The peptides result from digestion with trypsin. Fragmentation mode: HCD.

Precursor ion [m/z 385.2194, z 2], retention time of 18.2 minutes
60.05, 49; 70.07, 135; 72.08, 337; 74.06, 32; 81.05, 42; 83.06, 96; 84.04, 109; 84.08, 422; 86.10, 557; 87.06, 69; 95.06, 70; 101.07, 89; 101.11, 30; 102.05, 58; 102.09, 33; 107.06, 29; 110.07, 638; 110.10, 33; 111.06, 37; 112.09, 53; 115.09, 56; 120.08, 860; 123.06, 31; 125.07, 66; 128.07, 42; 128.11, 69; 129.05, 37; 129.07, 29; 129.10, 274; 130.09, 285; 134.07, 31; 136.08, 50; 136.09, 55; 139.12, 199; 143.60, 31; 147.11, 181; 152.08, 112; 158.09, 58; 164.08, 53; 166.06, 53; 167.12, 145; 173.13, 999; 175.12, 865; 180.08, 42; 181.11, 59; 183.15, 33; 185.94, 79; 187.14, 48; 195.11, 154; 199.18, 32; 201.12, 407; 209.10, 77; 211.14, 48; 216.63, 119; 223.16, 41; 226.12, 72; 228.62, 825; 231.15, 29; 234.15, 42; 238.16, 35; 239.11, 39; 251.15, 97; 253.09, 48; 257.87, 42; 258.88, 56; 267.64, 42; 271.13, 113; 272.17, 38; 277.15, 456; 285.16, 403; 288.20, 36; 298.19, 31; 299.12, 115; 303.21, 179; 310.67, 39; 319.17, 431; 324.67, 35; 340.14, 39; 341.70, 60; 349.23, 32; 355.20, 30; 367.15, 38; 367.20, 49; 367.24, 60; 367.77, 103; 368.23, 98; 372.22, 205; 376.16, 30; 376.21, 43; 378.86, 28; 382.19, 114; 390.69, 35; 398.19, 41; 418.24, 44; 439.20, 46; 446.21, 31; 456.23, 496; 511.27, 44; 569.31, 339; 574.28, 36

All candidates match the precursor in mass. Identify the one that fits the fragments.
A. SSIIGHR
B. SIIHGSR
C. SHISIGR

SIIHGSR, candidate B.

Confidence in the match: good
Peaks accounted for: 175.12 is y1; 319.17 is y3; 456.23 is y4; 228.62 is y4++; 569.31 is y5; 285.16 is y5++; 341.70 is y6++; 201.12 is b2; 158.09 is y1-NH3; 439.20 is y4-NH3; 60.05 is a1; 173.13 is a2; 376.21 is p-H2O++; 223.16 is IH-CO internal; 251.15 is IH internal; 86.10 is L/I immonium; 110.07 is H immonium; 112.09 is R-NH3 immonium